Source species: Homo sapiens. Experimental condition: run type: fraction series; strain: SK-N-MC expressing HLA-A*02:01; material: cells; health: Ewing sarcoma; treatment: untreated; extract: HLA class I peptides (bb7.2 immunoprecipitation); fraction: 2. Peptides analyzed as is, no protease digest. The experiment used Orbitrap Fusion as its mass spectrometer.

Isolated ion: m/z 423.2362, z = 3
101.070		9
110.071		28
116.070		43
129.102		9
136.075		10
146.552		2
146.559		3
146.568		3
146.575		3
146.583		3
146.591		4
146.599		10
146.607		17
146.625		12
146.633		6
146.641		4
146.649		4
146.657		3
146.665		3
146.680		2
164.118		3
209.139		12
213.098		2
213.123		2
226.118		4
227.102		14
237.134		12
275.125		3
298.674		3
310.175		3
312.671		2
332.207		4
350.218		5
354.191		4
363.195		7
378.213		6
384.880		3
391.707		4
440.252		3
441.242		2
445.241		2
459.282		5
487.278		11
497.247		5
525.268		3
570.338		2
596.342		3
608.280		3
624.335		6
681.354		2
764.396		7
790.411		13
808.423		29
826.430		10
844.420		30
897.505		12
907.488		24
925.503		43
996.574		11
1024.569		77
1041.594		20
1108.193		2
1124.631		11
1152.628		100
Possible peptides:
1. HVIHHTTVVQP (99%)
Chemical formula: C57H90N18O15 | Precursor error: +2.7 ppm | Share of listed intensity explained: 70% | Bond coverage: 9 of 10 | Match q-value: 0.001 | Measured neutral mass: 1266.687 Da
Explained peaks: imm. Q 101.070, imm. H 110.071, y1 116.070, a2 209.139, y2-H2O 226.118, y2-NH3 227.102, b2 237.134, HH internal 275.125, b5++ 312.671, b3-H2O 332.207, b3 350.218, b6-H2O++ 354.191, b6++ 363.195, a4 459.282, b4 487.278, a5 596.342, b5 624.335, y7-NH3 764.396, b7-H2O 808.423, b7 826.430, a8 897.505, b8-H2O 907.488, b8 925.503, a9 996.574, b9 1024.569, a10 1124.631, b10 1152.628